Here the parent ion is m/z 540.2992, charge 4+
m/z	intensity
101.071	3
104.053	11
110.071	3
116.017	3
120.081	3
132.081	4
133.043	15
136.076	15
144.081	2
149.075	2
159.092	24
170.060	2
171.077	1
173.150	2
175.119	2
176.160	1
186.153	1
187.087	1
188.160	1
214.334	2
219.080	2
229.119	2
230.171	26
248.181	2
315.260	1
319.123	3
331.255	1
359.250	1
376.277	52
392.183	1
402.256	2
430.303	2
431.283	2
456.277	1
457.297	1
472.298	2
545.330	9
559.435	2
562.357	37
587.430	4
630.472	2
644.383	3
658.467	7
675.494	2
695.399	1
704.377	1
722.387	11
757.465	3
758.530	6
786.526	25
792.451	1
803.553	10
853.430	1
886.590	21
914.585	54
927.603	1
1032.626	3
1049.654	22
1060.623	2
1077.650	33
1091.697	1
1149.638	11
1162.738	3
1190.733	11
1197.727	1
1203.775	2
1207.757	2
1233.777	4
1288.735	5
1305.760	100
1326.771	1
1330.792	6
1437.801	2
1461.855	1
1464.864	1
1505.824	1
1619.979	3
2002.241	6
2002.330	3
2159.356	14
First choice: (tmt)-K(tmt)AQQYLDMC(cam)WK(tmt)
P(correct): 99%
Mods: a TMT 6/10/11-plex tag on the N-terminus, a TMT 6/10/11-plex tag on K1, carbamidomethylation on C9 and a TMT 6/10/11-plex tag on K11 | Theoretical neutral mass: 2157.1683 Da | Mass error: -0.3 ppm | Explained intensity: 80% | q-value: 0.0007 | Precursor neutral mass: 2157.168 Da | Order taken from the database: none
Identified fragments:
b7: 1305.760
b4: 914.585
y1: 376.277
y2: 562.357
b5: 1077.650
whole tag: 230.171
b3: 786.526
immonium W: 159.092
a5: 1049.654
a4: 886.590
immonium Y: 136.076
immonium C(cam): 133.043
y3: 722.387
b6: 1190.733
immonium M: 104.053
y2-NH3: 545.330
b2: 658.467
a3: 758.530
b7-NH3: 1288.735
b1: 587.430
a6: 1162.738
b7-H2O++: 644.383
immonium Q: 101.071
a1: 559.435
b5-NH3: 1060.623
a2: 630.472
internal-LD: 229.119
y3-H2O: 704.377
y1-NH3: 359.250
y4: 853.430
internal-YLD: 392.183

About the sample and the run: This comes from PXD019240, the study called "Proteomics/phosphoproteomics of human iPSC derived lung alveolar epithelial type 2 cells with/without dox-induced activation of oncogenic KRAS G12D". The sample material stems from Homo sapiens. Experimental condition: strain: iPSC line with NKX2-1 GFP and SFTPC tdTomato reporters; material: iPSC-derived alveolar epithelial type 2 cells; genotype: doxycycline-inducible KRAS G12D in AAVS1; extract: whole proteome; tmt mix: doxycycline vs vehicle. Protease used: trypsin. The data come from Q Exactive HF-X. Charge deconvolution was applied to those fragments whose charge was readable.